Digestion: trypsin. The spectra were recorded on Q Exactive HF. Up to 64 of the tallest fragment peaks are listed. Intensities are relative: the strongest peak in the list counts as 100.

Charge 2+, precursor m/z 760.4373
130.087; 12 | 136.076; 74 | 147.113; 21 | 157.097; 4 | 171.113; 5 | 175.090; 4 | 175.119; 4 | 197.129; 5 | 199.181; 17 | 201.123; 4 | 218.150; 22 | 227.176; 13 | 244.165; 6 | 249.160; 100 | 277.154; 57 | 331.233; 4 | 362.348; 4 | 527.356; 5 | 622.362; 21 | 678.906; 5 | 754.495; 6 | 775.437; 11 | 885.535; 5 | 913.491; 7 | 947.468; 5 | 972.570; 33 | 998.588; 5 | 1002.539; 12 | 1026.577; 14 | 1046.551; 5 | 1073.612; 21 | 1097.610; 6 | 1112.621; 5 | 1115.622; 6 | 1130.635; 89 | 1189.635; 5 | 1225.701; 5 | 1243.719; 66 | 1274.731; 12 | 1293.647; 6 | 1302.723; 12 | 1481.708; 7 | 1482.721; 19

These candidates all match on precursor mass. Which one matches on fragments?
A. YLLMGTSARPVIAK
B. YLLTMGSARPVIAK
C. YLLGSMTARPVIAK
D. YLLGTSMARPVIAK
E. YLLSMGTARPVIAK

YLLGTSMARPVIAK, choice D.

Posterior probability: 99%
Matched peaks: y1-NH3 = 130.087, immonium Y = 136.076, y1 = 147.113, internal LG = 171.113, internal PV = 197.129, internal LL-CO = 199.181, y2-NH3 = 201.123, y2 = 218.150, internal LL = 227.176, a2 = 249.160, b2 = 277.154, y3 = 331.233, y5 = 527.356, y12++ = 622.362, y13++ = 678.906, y7 = 754.495, y8 = 885.535, y9 = 972.570, y10 = 1073.612, y11-H2O = 1112.621, y11 = 1130.635, b11 = 1189.635, y12-H2O = 1225.701, y12 = 1243.719, a12 = 1274.731, b12 = 1302.723